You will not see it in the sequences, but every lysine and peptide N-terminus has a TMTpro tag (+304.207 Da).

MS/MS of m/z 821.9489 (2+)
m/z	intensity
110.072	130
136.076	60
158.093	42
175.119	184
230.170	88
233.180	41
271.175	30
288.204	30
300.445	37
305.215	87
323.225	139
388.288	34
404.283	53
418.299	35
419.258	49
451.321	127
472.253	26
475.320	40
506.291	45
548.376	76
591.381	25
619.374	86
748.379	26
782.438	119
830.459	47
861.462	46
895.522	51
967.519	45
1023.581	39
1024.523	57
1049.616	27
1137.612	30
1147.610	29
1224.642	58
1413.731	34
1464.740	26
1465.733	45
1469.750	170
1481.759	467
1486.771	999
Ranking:
1. NSLYLQMNSLR, probability 99%
Modified residues: only the fixed ones
Precursor error: -0.0 ppm
Explained intensity: 29%
Bond coverage: 8 of 10
Order not fixed by the main ion series: M7-S9
Annotated peaks:
110.072	130	n/a
136.076	60	imm(Y)
158.093	42	y1-NH3
175.119	184	y1
230.170	88	n/a
233.180	41	n/a
271.175	30	y2-NH3
288.204	30	y2
300.445	37	n/a
305.215	87	intact tag
323.225	139	n/a
388.288	34	n/a
404.283	53	n/a
418.299	35	n/a
419.258	49	b1
451.321	127	n/a
472.253	26	y4-NH3
475.320	40	n/a
506.291	45	b2
548.376	76	n/a
591.381	25	a3
619.374	86	b3
748.379	26	y6
782.438	119	b4
830.459	47	n/a
861.462	46	y7
895.522	51	b5
967.519	45	n/a
1023.581	39	b6
1024.523	57	y8
1049.616	27	n/a
1137.612	30	y9
1147.610	29	n/a
1224.642	58	y10
1413.731	34	n/a
1464.740	26	n/a
1465.733	45	n/a
1469.750	170	n/a
1481.759	467	n/a
1486.771	999	n/a

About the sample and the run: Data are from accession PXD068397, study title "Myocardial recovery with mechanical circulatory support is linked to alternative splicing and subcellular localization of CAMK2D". Material from Homo sapiens was analysed. Proteolytic enzyme: trypsin. Spectra were acquired on Q Exactive HF-X. These are deconvoluted peaks, so an ion of higher charge, the precursor included, can appear at its 1+ m/z.